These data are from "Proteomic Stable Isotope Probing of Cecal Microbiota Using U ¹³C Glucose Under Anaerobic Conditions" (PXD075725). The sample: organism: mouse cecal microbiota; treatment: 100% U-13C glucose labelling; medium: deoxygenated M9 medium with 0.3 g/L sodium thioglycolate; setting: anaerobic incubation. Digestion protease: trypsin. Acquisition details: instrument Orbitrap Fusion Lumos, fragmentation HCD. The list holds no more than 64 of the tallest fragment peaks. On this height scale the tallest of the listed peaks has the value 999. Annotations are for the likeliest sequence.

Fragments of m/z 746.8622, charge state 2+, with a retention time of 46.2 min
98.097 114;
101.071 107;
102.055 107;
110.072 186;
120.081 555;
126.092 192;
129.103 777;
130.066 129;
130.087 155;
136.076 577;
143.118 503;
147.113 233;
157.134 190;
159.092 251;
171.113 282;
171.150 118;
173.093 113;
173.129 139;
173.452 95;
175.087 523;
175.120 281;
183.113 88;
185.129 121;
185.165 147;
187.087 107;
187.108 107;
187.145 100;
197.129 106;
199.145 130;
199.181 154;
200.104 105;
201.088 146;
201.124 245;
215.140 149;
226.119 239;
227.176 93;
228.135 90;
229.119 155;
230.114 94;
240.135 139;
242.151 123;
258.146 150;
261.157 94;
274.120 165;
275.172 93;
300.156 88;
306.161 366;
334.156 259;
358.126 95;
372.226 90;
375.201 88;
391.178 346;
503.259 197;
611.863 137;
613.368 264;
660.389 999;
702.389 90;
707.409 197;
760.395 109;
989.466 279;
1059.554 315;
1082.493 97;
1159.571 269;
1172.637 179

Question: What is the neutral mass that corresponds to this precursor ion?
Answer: 1491.710 Da, obtained as 2 × (m/z − 1.00728).

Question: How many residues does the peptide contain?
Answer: Residues: 15.

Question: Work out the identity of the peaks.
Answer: y2 = 261.16; y3 = 375.20; y5 = 503.26; y8 = 760.40; y11 = 989.47; y13 = 1159.57; b2 = 334.16; b3 = 391.18; a2 = 306.16; internal-GLG = 228.14; internal-GTV-H2O = 240.14; internal-GTV = 258.15; immonium F = 120.08; immonium W = 159.09

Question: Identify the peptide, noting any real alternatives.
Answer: FWGLGGDGTVGANKN
Estimated confidence: 99%

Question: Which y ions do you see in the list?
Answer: y2, y3, y5, y8, y11 and y13.

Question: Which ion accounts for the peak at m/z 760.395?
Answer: For m/z 760.395, the assignment is y8: the last 8 residues (GTVGANKN), charge 1+.